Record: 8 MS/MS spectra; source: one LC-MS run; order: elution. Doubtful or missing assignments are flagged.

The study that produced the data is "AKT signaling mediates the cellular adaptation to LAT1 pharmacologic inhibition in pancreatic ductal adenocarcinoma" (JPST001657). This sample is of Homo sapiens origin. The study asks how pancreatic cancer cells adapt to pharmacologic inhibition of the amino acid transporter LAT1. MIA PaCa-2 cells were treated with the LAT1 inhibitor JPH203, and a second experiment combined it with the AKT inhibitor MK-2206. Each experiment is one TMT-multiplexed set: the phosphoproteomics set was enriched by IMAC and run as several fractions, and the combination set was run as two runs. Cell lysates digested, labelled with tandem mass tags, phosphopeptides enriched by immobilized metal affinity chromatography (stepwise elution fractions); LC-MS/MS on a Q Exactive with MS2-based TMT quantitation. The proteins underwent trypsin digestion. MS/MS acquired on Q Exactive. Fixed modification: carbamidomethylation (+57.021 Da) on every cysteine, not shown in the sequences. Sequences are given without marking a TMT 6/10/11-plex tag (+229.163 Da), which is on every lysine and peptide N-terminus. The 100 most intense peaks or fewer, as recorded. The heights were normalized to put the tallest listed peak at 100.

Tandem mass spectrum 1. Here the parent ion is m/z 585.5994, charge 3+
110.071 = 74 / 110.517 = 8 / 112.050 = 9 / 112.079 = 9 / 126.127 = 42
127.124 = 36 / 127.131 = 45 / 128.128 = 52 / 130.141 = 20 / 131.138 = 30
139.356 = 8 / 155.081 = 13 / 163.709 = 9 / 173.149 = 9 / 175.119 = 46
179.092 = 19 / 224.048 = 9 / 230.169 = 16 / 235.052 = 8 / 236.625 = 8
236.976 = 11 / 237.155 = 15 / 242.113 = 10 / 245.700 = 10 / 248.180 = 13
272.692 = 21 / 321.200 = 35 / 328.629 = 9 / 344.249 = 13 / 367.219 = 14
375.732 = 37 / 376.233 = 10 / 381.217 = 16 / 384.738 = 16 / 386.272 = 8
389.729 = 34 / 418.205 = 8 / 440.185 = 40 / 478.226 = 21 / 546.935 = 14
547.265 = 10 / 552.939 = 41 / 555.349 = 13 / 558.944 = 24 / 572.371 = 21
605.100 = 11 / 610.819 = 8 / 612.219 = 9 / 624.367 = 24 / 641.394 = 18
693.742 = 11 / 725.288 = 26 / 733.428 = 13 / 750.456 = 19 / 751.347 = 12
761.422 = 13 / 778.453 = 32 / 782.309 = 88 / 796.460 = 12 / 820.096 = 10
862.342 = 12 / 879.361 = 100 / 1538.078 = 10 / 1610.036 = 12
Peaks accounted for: 175.12: y1+, 478.23: y4+, 725.29: y6+, 782.31: y7+, 879.36: y8+, 440.19: y8++, 386.27: b1+, 237.16: b2++, 572.37: b3+, 862.34: y8-NH3+, 555.35: b3-NH3+, 641.39: b4-H3PO4+, 321.20: b4-H3PO4++, 778.45: b5-H3PO4+, 389.73: b5-H3PO4++, 552.94: parent-H3PO4+++, 155.08: int(PG), 242.11: int(PGS), 110.07: Imm-H, 230.17: intact tag, 126.13: tag reporter, 127.12: tag reporter, 127.13: tag reporter, 128.13: tag reporter, 130.14: tag reporter, 131.14: tag reporter
Sequence: RSVS[Phospho]HPGSCSSER
Reliability: 0.99
Alternative assignments: none
Molecular formula: C63[13C]4H113N23[15N]O27PS
Matched intensity: 65%
Neutral mass: 1753.776 Da

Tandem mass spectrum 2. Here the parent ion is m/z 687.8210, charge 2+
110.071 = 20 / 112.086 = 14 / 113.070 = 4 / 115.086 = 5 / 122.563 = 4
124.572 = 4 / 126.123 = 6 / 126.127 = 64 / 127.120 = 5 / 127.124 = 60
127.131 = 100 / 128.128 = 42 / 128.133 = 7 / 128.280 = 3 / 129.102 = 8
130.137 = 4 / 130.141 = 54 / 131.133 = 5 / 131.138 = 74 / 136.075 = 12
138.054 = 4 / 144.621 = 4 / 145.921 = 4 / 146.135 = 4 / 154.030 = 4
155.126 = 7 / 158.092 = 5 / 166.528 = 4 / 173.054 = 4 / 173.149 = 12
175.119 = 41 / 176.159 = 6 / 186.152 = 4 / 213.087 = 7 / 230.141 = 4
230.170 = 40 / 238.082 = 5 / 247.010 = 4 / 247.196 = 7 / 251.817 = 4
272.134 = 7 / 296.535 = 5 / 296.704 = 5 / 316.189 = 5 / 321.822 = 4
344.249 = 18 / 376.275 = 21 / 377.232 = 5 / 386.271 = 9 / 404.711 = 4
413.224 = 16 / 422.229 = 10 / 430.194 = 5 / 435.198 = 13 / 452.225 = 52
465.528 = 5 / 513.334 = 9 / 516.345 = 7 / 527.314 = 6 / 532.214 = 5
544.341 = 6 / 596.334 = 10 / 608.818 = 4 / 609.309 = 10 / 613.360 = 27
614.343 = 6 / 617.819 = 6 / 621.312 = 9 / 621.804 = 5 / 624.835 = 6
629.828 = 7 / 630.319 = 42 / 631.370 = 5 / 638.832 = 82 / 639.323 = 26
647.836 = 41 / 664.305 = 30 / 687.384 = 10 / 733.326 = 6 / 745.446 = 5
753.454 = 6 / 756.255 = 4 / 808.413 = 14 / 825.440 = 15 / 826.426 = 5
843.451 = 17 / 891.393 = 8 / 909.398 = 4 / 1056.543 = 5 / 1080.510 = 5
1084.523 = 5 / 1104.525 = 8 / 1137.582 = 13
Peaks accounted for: 175.12: y1+, 452.23: y3+, 664.31: y5+, 386.27: b1+, 544.34: b3+, 158.09: y1-NH3+, 272.13: y2-NH3+, 435.20: y3-NH3+, 733.33: y6-H3PO4+, 891.39: y8-H3PO4+, 527.31: b3-NH3+, 613.36: b4-H3PO4+, 825.44: b6-H3PO4+, 413.22: b6-H3PO4++, 516.35: a3+, 638.83: parent-H3PO4++, 112.09: Imm-R-NH3, 136.08: Imm-Y, 230.17: intact tag, 126.12: tag reporter, 126.13: tag reporter, 127.12: tag reporter, 127.12: tag reporter, 127.13: tag reporter, 128.13: tag reporter, 128.13: tag reporter, 130.14: tag reporter, 130.14: tag reporter, 131.13: tag reporter, 131.14: tag reporter
Sequence: RSAS[Phospho]PDYNR
Reliability: 0.98
Alternative assignments: none
Molecular formula: C51[13C]4H89N17[15N]O21P
Matched intensity: 61%
Neutral mass: 1373.627 Da

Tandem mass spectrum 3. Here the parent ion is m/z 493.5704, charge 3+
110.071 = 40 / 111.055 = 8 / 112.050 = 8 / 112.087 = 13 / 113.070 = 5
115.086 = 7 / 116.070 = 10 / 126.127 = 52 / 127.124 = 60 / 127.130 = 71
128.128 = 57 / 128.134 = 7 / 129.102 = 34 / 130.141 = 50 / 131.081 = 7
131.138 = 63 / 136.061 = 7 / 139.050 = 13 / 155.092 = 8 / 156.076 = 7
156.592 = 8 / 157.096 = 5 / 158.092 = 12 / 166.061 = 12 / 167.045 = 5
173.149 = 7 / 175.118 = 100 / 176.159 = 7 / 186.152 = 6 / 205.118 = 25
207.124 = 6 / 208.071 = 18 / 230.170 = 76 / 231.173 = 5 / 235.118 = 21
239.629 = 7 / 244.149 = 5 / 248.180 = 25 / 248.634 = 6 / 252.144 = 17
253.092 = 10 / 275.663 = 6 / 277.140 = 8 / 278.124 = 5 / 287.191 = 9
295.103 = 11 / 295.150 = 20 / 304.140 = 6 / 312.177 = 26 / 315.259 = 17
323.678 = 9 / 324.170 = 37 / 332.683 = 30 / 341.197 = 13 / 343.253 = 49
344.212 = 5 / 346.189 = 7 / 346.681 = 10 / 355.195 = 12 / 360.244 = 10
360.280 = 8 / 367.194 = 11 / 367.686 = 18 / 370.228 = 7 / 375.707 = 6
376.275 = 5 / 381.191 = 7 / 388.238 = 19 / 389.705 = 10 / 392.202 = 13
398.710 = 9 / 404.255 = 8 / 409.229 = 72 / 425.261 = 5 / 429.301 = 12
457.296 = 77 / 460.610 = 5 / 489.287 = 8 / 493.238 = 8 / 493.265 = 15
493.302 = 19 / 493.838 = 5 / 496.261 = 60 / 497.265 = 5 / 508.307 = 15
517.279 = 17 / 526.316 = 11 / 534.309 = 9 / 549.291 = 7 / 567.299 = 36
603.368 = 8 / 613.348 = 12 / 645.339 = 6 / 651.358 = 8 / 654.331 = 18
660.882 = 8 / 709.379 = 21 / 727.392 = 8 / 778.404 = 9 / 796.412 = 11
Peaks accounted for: 175.12: y1+, 312.18: y2+, 156.59: y2++, 409.23: y3+, 205.12: y3++, 496.26: y4+, 248.63: y4++, 567.30: y5+, 654.33: y6+, 343.25: b1+, 457.30: b2+, 158.09: y1-NH3+, 295.15: y2-NH3+, 392.20: y3-NH3+, 239.63: y4-H2O++, 549.29: y5-H2O+, 526.32: b3-H2O+, 613.35: b4-H3PO4+, 727.39: b5-H3PO4+, 315.26: a1+, 429.30: a2+, 207.12: int(PH-CO), 235.12: int(PH), 110.07: Imm-H, 112.09: Imm-R-NH3, 230.17: intact tag, 126.13: tag reporter, 127.12: tag reporter, 127.13: tag reporter, 128.13: tag reporter, 128.13: tag reporter, 130.14: tag reporter, 131.14: tag reporter, 231.17: intact tag 13C, 497.27: y4+ 13C
Sequence: LNSS[Phospho]NSASPHR
Reliability: 0.85
Alternative assignments: LNS[Phospho]SNSASPHR (0.10)
Localization is not certain.
Molecular formula: C54[13C]4H97N19[15N]O23P
Matched intensity: 62%
Neutral mass: 1477.689 Da

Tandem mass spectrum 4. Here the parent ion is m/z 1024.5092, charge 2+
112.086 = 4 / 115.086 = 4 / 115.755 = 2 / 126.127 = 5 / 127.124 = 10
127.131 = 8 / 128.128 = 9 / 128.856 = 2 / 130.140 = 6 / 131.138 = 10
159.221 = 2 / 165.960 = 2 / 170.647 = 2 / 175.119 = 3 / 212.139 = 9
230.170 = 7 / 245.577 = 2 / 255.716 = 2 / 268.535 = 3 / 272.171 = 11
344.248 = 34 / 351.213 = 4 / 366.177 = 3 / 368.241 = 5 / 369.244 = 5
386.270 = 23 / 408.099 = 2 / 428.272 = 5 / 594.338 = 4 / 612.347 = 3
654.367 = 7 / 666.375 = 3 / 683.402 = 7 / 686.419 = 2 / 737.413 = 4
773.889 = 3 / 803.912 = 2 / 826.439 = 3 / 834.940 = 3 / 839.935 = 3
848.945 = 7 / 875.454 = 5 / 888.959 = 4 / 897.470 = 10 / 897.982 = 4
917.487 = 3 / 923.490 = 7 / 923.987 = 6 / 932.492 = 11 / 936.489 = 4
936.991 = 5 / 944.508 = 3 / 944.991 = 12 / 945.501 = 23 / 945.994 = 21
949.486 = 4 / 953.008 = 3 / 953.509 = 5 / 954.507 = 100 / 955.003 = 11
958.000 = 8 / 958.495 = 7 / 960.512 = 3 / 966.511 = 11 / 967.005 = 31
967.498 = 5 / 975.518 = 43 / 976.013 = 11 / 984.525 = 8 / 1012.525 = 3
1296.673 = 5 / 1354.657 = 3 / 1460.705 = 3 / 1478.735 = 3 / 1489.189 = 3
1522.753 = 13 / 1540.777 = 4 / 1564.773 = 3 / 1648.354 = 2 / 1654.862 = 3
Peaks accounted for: 175.12: y1+, 272.17: y2+, 428.27: y3+, 654.37: y5+, 386.27: b1+, 683.40: b4+, 1564.77: y15-H3PO4+, 666.38: b4-NH3+, 737.41: b5-NH3+, 1012.53: b8-NH3+, 1296.67: b11-H3PO4+, 1522.75: b13-H3PO4+, 839.94: b14-H3PO4++, 975.52: parent-H3PO4++, 112.09: Imm-R-NH3, 230.17: intact tag, 126.13: tag reporter, 127.12: tag reporter, 127.13: tag reporter, 128.13: tag reporter, 130.14: tag reporter, 131.14: tag reporter, 976.01: parent-H3PO4++ 13C
Sequence: RPAEATSSPTS[Phospho]PERPR
Reliability: 0.70
Alternative assignments: RPAEATSSPT[Phospho]SPERPR (0.10)
Localization is not certain.
Neutral mass: 2047.004 Da

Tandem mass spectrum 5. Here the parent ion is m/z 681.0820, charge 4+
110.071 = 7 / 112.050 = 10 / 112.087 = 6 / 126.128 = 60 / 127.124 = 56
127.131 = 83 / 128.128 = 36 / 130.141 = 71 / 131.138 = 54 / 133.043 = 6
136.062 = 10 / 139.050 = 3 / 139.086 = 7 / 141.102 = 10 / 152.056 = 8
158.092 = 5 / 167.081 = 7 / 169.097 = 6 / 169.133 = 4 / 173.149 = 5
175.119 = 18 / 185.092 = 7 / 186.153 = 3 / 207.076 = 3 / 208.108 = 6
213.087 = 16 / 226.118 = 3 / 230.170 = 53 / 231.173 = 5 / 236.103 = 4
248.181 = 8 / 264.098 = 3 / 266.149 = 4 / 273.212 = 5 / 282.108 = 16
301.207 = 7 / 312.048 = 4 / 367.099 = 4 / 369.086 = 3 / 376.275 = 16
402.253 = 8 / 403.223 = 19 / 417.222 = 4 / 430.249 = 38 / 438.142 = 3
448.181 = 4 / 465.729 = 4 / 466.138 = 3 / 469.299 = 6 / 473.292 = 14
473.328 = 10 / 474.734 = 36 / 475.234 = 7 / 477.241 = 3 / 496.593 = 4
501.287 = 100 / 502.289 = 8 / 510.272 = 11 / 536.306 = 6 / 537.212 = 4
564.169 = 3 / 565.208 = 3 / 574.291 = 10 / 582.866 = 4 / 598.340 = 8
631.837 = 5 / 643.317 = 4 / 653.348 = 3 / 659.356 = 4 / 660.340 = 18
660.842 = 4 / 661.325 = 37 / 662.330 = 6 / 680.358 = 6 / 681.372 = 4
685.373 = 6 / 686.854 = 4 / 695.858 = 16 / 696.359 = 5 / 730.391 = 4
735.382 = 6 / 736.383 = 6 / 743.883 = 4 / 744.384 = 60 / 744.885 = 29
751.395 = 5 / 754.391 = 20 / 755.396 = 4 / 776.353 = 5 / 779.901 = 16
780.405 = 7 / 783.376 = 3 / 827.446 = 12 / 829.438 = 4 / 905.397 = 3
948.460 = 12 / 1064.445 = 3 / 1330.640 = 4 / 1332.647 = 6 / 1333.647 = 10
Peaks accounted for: 175.12: y1+, 477.24: y5+, 574.29: y6+, 661.33: y7+, 776.35: y8+, 905.40: y9+, 660.34: y11++, 695.86: y12++, 744.38: y13++, 496.59: y13+++, 779.90: y14++, 829.44: y15++, 301.21: b1+, 430.25: b2+, 501.29: b3+, 598.34: b4+, 685.37: b5+, 1064.45: b8+, 158.09: y1-NH3+, 643.32: y7-H2O+, 686.85: y12-H2O++, 735.38: y13-H2O++, 754.39: b6-H3PO4+, 273.21: a1+, 402.25: a2+, 473.29: a3+, 141.10: int(AP-CO), 167.08: int(PS-H2O), 169.10: int(AP), 185.09: int(PS), 213.09: int(PD), 226.12: int(PAG), 564.17: int(PSS[Phospho]PD), 659.36: int(GKED), 827.45: int(PAGKED), 112.09: Imm-R-NH3, 230.17: intact tag, 126.13: tag reporter, 127.12: tag reporter, 127.13: tag reporter, 128.13: tag reporter, 130.14: tag reporter, 131.14: tag reporter, 231.17: intact tag 13C, 502.29: b3+ 13C, 660.84: y11++ 13C, 662.33: y7+ 13C, 696.36: y12++ 13C, 744.89: y13++ 13C, 755.40: b6-H3PO4+ 13C, 780.41: y14++ 13C
Sequence: AEAPSS[Phospho]PDVAPAGKEDSPSASGR
Reliability: 0.98
Alternative assignments: none
Molecular formula: C105[13C]8H184N29[15N]2O44P
Matched intensity: 75%
Neutral mass: 2720.299 Da

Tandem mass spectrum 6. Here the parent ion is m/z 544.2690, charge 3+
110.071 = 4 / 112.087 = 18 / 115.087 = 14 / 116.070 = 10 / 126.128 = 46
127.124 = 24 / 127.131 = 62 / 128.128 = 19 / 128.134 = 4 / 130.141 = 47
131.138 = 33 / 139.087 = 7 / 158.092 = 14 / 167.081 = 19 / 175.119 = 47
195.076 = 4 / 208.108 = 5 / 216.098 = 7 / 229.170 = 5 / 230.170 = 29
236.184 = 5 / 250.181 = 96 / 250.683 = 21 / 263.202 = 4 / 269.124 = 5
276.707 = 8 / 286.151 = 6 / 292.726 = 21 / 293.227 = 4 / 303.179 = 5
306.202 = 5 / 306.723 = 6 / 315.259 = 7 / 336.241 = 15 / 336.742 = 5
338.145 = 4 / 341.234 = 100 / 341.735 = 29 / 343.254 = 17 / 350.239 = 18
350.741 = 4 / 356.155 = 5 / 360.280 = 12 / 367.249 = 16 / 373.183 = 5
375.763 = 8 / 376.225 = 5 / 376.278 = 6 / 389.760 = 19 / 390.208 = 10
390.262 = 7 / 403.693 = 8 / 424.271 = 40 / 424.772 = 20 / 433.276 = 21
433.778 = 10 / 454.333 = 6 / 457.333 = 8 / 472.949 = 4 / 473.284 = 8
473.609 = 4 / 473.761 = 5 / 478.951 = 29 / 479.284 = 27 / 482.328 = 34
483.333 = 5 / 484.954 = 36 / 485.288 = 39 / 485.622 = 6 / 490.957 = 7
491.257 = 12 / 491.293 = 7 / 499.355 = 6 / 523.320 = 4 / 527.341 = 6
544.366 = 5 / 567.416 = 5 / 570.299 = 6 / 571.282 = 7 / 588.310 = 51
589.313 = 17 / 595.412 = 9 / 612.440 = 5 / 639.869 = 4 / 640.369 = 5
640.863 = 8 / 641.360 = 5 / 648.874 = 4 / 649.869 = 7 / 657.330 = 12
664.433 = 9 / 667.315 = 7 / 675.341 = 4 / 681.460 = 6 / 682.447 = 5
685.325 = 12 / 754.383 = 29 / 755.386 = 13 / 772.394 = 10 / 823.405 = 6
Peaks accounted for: 175.12: y1+, 303.18: y2+, 390.21: y3+, 491.26: y4+, 588.31: y5+, 343.25: b1+, 499.36: b2+, 250.18: b2++, 612.44: b3+, 306.72: b3++, 158.09: y1-NH3+, 286.15: y2-NH3+, 373.18: y3-NH3+, 570.30: y5-H2O+, 571.28: y5-NH3+, 657.33: y6-H3PO4+, 754.38: y7-H3PO4+, 482.33: b2-NH3+, 595.41: b3-NH3+, 681.46: b4-H3PO4+, 341.23: b4-H3PO4++, 389.76: b5-H3PO4++, 315.26: a1+, 216.10: int(SQ), 112.09: Imm-R-NH3, 230.17: intact tag, 126.13: tag reporter, 127.12: tag reporter, 127.13: tag reporter, 128.13: tag reporter, 128.13: tag reporter, 130.14: tag reporter, 131.14: tag reporter, 250.68: b2++ 13C, 341.74: b4-H3PO4++ 13C, 390.26: b5-H3PO4++ 13C, 483.33: b2-NH3+ 13C, 589.31: y5+ 13C, 755.39: y7-H3PO4+ 13C
Sequence: LRLS[Phospho]PS[Phospho]PTSQR
Reliability: 0.99
Alternative assignments: none
Molecular formula: C60[13C]4H114N19[15N]O25P2
Matched intensity: 59%
Neutral mass: 1629.785 Da

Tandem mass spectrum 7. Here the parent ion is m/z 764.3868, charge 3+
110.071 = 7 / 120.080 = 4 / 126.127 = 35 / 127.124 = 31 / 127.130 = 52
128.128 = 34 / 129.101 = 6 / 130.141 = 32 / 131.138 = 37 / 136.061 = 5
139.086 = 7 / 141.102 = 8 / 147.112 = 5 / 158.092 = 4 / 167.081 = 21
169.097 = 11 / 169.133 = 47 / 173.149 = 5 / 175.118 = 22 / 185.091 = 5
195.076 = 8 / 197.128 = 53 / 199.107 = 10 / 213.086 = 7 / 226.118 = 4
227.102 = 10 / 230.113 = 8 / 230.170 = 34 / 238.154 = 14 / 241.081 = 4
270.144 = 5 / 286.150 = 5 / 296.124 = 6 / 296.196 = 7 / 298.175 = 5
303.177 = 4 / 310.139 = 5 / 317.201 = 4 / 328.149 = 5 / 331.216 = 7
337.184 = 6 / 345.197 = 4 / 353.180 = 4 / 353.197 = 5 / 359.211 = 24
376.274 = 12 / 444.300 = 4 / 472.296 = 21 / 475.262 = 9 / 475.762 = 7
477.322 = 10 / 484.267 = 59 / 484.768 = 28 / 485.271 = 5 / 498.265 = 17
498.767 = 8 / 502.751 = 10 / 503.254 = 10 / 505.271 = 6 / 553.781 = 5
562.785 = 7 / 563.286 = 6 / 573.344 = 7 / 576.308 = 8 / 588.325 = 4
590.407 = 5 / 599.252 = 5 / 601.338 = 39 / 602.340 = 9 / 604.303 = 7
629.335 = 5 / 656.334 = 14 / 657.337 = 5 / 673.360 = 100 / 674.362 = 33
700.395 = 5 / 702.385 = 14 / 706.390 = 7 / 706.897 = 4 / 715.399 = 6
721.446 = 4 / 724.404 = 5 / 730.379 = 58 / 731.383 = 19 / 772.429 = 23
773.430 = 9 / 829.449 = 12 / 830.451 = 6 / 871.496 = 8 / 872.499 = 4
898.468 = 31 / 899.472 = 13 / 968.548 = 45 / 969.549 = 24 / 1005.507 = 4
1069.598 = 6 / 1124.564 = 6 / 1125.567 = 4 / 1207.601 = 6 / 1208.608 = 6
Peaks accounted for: 175.12: y1+, 303.18: y2+, 505.27: y4+, 576.31: y5+, 673.36: y6+, 337.18: y6++, 772.43: y7+, 871.50: y8+, 968.55: y9+, 1069.60: y10+, 359.21: b1+, 472.30: b2+, 601.34: b3+, 730.38: b4+, 829.45: b5+, 158.09: y1-NH3+, 286.15: y2-NH3+, 656.33: y6-NH3+, 898.47: b6-H3PO4+, 1124.56: b8-H3PO4+, 331.22: a1+, 444.30: a2+, 573.34: a3+, 702.39: a4+, 141.10: int(PA-CO), 169.10: int(PA), 169.13: int(PV-CO), 197.13: int(PV), 199.11: int(TP), 227.10: int(PE), 230.11: int(TQ), 270.14: int(PAT), 296.20: int(PVV), 298.18: int(TPV), 310.14: int(PET-H2O), 328.15: int(PET), 230.17: intact tag, 126.13: tag reporter, 127.12: tag reporter, 127.13: tag reporter, 128.13: tag reporter, 130.14: tag reporter, 131.14: tag reporter, 602.34: b3+ 13C, 657.34: y6-NH3+ 13C, 674.36: y6+ 13C, 731.38: b4+ 13C, 773.43: y7+ 13C, 830.45: b5+ 13C, 872.50: y8+ 13C, 899.47: b6-H3PO4+ 13C, 969.55: y9+ 13C, 1125.57: b8-H3PO4+ 13C
Sequence: ELEEVS[Phospho]PETPVVPATTQR
Reliability: 0.98
Alternative assignments: none
Molecular formula: C93[13C]4H161N23[15N]O37P
Matched intensity: 73%
Neutral mass: 2290.139 Da

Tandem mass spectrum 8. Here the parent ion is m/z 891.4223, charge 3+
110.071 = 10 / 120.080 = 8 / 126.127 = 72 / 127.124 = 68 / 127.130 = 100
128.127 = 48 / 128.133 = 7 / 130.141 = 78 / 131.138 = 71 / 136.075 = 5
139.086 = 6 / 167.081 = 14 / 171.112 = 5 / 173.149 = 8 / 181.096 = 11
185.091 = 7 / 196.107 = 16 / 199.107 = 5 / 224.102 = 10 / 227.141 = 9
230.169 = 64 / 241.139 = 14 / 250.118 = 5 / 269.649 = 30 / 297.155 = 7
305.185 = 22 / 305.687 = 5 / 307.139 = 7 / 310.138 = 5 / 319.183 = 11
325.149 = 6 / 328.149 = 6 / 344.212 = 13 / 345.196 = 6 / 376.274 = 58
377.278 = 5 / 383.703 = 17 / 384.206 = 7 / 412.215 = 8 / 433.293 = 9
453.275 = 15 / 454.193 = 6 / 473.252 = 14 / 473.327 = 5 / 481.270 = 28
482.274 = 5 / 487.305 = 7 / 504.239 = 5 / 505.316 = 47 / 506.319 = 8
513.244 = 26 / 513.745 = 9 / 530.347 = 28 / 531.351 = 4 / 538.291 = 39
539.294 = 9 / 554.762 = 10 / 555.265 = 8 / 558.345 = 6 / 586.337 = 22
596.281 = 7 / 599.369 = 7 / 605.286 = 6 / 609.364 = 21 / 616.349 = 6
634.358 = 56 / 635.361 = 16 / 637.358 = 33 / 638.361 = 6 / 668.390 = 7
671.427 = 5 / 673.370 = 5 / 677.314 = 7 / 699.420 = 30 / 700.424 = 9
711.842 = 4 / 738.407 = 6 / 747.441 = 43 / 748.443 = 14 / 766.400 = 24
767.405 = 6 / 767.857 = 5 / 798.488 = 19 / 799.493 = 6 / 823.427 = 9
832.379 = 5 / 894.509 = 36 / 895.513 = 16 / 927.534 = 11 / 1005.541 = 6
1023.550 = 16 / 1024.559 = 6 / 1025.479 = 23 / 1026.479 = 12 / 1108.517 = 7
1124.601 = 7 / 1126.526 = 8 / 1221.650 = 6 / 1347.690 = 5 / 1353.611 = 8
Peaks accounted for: 376.27: y1+, 433.29: y2+, 530.35: y3+, 345.20: b1+, 473.25: b2+, 586.34: b3+, 699.42: b4+, 798.49: b5+, 927.53: b6+, 599.37: y4-H3PO4+, 558.35: a3+, 671.43: a4+, 230.17: intact tag, 126.13: tag reporter, 127.12: tag reporter, 127.13: tag reporter, 128.13: tag reporter, 128.13: tag reporter, 130.14: tag reporter, 131.14: tag reporter, 377.28: y1+ 13C, 531.35: y3+ 13C, 700.42: b4+ 13C, 799.49: b5+ 13C
Sequence: DQLLVESCDNEELNSS[Phospho]PGK
Reliability: 0.90
Alternative assignments: DQLLVESCDNEELNS[Phospho]SPGK (0.10)
Localization is not certain.
Molecular formula: C102[13C]8H181N26[15N]2O44PS
Matched intensity: 44%
Neutral mass: 2671.245 Da